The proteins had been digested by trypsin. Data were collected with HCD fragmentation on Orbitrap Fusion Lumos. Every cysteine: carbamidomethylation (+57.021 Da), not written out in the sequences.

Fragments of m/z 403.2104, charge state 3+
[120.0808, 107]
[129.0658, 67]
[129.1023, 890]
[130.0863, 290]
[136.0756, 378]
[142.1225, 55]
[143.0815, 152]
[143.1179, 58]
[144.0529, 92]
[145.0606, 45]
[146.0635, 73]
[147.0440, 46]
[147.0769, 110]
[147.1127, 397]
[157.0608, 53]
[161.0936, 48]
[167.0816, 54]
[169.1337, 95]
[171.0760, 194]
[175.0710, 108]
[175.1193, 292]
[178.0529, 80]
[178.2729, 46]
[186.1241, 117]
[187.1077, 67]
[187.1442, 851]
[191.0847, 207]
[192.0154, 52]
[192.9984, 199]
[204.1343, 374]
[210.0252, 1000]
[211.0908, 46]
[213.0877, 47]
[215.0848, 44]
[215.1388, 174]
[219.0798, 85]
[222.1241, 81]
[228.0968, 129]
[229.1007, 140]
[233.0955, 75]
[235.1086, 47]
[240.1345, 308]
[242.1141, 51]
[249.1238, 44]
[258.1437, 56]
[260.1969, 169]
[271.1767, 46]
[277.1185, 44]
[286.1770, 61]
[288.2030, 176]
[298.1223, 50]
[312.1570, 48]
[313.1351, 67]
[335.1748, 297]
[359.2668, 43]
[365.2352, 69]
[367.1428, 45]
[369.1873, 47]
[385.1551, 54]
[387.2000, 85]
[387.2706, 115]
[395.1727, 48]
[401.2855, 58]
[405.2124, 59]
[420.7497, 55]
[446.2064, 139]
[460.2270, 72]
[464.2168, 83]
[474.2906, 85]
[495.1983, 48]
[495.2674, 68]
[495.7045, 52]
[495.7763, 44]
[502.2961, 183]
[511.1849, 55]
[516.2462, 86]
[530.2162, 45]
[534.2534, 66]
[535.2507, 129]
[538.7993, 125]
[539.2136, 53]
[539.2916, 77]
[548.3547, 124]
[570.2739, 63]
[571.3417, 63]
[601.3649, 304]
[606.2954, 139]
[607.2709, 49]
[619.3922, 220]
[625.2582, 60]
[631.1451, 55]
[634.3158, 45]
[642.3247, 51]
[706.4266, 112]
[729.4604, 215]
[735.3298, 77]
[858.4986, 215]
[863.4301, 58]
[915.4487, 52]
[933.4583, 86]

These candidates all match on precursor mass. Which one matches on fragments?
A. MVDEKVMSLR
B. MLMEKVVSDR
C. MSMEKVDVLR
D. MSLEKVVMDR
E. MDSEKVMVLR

C, which is MSMEKVDVLR. The counts of b and y ions that match are 3 for A, 2 for B, 11 for C, 4 for D and 4 for E.

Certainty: very high
Annotated peaks: 175.1193 y1+ | 288.2030 y2+ | 387.2706 y3+ | 502.2961 y4+ | 601.3649 y5+ | 729.4604 y6+ | 365.2352 y6++ | 858.4986 y7+ | 495.2674 y8++ | 538.7993 y9++ | 219.0798 b2+ | 271.1767 y2-NH3+ | 420.7497 y7-H2O++ | 191.0847 a2+